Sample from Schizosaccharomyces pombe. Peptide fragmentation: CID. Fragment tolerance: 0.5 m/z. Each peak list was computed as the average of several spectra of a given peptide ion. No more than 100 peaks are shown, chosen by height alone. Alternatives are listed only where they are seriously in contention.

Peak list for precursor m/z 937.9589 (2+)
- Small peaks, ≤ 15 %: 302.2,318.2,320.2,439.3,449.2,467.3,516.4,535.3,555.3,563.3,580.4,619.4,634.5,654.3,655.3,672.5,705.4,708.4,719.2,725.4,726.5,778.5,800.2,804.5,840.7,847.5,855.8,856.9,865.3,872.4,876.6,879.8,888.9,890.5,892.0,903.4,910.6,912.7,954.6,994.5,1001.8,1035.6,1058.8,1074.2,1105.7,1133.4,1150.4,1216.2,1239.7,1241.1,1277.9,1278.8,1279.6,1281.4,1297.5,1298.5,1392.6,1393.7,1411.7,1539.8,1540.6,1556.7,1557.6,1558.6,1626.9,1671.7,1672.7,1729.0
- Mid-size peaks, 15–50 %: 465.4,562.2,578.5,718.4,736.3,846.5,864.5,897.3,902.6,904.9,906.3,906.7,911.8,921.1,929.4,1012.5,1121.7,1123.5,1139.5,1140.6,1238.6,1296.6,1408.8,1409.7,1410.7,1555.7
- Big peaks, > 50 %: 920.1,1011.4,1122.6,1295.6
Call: M(ox)TAFLGVQGNDFLFNGK
Match confidence: 0.99
Calculated monoisotopic mass: 1873.9033 Da
Matched intensity: 56%
Backbone bonds with an ion: 15 of 16
From protein: Lanosterol 14-alpha demethylase erg11 (erg11, Q09736)
Assignments:
| m/z | ion |
|---|---|
| 302.2 | b3-H2O |
| 318.2 | y3 |
| 320.2 | b3 |
| 439.3 | a4 |
| 449.2 | b4-H2O |
| 465.4 | y4 |
| 467.3 | b4 |
| 562.2 | b5-H2O |
| 563.3 | b5-H2O iso1 |
| 578.5 | y5 |
| 580.4 | b5 |
| 619.4 | b6-H2O |
| 718.4 | b7-H2O |
| 725.4 | y6 |
| 736.3 | b7 |
| 778.5 | y14^2 |
| 846.5 | b8-H2O |
| 847.5 | b8-H2O iso1 |
| 864.5 | b8 |
| 954.6 | y8 |
| 994.5 | y9-NH3 |
| 1011.4 | y9 |
| 1012.5 | y9 iso1 |
| 1035.6 | b10 |
| 1133.4 | b11-NH3 |
| 1139.5 | y10 |
| 1140.6 | y10 iso1 |
| 1150.4 | b11 |
| 1238.6 | y11 |
| 1239.7 | y11 iso1 |
| 1295.6 | y12 |
| 1296.6 | y12 iso1 |
| 1392.6 | b13-H2O |
| 1393.7 | b13-H2O iso1 |
| 1408.8 | y13 |
| 1409.7 | y13 iso1 |
| 1539.8 | b14-H2O |
| 1540.6 | b14-NH3 |
| 1555.7 | y14 |
| 1556.7 | y14 iso1 |
| 1557.6 | b14 |
| 1558.6 | b14 iso1 |
| 1626.9 | y15 |
| 1671.7 | b15 |
| 1672.7 | b15 iso1 |
| 1729.0 | b16 |